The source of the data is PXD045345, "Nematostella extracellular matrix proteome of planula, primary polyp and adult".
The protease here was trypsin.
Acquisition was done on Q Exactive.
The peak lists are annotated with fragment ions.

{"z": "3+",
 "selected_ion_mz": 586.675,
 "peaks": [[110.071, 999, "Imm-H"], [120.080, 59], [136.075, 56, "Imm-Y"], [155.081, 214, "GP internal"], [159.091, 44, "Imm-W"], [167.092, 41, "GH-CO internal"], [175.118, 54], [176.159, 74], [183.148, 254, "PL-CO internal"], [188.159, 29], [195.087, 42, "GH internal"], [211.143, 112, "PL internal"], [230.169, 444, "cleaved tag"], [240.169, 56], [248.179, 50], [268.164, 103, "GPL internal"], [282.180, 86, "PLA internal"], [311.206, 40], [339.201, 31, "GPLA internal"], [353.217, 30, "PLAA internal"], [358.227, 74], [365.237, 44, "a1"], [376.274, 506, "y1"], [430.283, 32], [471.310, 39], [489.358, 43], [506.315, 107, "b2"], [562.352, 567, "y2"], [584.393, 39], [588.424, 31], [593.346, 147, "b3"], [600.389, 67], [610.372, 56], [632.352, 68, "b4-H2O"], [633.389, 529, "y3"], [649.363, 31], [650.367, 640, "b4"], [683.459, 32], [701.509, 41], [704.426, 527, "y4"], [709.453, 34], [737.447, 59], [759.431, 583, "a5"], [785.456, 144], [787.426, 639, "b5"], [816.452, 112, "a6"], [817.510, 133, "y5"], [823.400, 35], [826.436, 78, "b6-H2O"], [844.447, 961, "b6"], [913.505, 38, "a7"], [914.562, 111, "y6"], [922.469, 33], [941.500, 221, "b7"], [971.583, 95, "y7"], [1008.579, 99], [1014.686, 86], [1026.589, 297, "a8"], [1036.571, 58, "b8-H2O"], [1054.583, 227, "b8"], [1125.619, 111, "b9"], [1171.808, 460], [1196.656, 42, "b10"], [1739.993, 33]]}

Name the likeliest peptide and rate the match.
1. (+229.16)-YISGHGPLAAWK(+229.16), 0.99

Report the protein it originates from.
60S ribosomal protein L10 (NEMVEDRAFT_v1g178746, A7RJH6), residues 199 to 210.

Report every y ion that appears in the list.
y1, y2, y3, y4, y5, y6 and y7.

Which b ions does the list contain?
b2, b3, b4, b5, b6, b7, b8, b9 and b10.

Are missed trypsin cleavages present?
No missed cleavages.